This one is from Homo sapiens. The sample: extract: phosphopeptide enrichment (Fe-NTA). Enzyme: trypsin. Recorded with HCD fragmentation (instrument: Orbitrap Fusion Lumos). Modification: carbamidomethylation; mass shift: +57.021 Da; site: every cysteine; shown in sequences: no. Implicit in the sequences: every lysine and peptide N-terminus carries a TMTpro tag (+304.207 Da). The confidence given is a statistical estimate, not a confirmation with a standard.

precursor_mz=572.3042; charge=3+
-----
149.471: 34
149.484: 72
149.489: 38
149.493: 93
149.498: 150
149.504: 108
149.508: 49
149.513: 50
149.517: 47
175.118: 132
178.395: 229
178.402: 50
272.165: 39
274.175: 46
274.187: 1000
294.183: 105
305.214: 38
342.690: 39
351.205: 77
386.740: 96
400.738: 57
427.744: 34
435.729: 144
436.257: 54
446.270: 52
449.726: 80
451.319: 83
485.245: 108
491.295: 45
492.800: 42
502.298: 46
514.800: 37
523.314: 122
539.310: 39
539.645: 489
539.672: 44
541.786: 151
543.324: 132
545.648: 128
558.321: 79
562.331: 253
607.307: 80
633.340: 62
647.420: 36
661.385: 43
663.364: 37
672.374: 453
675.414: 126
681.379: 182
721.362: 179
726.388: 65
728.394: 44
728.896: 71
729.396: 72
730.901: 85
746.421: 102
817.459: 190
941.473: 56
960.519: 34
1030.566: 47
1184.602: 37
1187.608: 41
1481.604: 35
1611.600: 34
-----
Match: RGS[Phospho]NVALMLDVR (99%)
PTMs: phosphorylation on S3
Molecular formula: C63[13C]7H125N20[15N]2O23PS
Precursor mass error: -0.8 ppm
Bond coverage: 7 of 11
Protein: Tyrosine-protein phosphatase non-receptor type 7 (PTPN7, P35236)
Location: 42-53
Order not fixed by the main ion series: R1-S3, N4-V5, L9-D10
Matched peaks: {"y1": 175.118, "y2": 274.187, "b3-H3PO4²⁺": 294.183, "tag ion": 305.214, "b4-H3PO4²⁺": 351.205, "b5-H3PO4²⁺": 400.738, "b6-H3PO4²⁺": 436.257, "b5²⁺": 449.726, "b6²⁺": 485.245, "b7-H3PO4²⁺": 492.800, "y4": 502.298, "precursor-H3PO4³⁺": 539.645, "b7²⁺": 541.786, "b8-H3PO4²⁺": 558.321, "b8²⁺": 607.307, "y5": 633.340, "b10-H3PO4²⁺": 672.374, "b10²⁺": 721.362, "y6-NH3": 729.396, "y6": 746.421, "y7": 817.459, "y9": 1030.566}